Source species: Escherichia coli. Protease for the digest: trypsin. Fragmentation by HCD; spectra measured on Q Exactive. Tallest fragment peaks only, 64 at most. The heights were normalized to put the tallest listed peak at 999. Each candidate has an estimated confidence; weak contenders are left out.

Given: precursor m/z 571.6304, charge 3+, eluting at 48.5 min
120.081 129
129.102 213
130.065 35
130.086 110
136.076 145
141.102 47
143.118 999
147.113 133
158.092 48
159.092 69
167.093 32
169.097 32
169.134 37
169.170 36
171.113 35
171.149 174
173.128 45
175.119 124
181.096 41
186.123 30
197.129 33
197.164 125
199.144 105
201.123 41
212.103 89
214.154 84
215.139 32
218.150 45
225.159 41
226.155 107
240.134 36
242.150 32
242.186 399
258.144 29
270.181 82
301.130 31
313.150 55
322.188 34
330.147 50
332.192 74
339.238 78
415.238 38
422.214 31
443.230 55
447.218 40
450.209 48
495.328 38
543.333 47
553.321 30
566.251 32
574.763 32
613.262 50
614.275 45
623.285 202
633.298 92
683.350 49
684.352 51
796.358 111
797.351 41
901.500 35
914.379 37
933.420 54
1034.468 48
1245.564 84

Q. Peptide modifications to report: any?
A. Yep: carbamidomethylation on the N-terminus.

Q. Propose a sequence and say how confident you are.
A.
1. [Carbamidomethyl]-LVVVPNTHYWDNAK: fairly confident

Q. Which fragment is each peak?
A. 143.118 a1, 242.186 a2, 129.102 y1-H2O, 623.285 y10++, 171.149 int. VV-CO, 136.076 imm Y, 147.113 y1, 796.358 y6, 130.086 y1-NH3, 199.144 int. VV, 633.298 y5, 212.103 int. PN, 1245.564 y10, 270.181 b2, 332.192 y3, 159.092 imm W, 313.150 int. PNT, 933.420 y7, 1034.468 y8, 450.209 int. PNTH, 614.275 y10-H2O++, 218.150 y2, 201.123 y2-NH3, 447.218 y4, 169.134 int. VP-CO, 171.113 b1, 197.129 int. VP, 566.251 y9-NH3++, 574.763 y9++, 301.130 int. HY

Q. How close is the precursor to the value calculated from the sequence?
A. Calculation gives m/z 571.6300, hence an error of +0.7 ppm.

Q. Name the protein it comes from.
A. Periplasmic murein peptide-binding protein MppA (mppA, P77348), residues 223 to 236.

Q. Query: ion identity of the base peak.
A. Peak at m/z 143.118, assigned a1: the first residue (L), charge 1+, minus CO.

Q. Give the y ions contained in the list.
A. y1, y2, y3, y4, y5, y6, y7, y8, y9 and y10.